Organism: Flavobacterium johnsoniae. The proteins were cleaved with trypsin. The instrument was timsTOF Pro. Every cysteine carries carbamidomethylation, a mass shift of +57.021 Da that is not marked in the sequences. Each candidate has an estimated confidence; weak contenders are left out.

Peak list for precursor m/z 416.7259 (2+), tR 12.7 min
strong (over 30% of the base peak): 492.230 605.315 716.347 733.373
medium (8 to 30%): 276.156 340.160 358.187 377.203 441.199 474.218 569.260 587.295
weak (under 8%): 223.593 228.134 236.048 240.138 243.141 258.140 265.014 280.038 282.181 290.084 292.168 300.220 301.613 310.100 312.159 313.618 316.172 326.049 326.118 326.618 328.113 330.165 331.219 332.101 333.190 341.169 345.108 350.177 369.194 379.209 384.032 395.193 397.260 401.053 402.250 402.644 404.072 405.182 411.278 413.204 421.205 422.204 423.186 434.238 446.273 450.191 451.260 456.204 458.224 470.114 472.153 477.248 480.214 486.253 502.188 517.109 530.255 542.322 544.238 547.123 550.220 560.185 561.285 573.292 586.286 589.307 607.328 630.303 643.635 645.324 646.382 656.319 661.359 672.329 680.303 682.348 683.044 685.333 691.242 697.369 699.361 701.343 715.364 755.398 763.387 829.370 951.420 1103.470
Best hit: VQIDTEK 99%
Elemental formula: C35H61N9O14; Precursor error: +4.1 ppm; Share of listed intensity explained: 59%; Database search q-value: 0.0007; Organism: Flavobacterium johnsoniae; Precursor neutral mass: 831.437 Da; Order not fixed by the main ion series: E6-K7
Peaks accounted for: 276.156 is y2 | 377.203 is y3 | 492.230 is y4 | 605.315 is y5 | 733.373 is y6 | 228.134 is b2 | 474.218 is y4-H2O | 715.364 is y6-H2O | 716.347 is y6-NH3 | 358.187 is y6-H2O(2+) | 330.165 is int IDT | 458.224 is int QIDT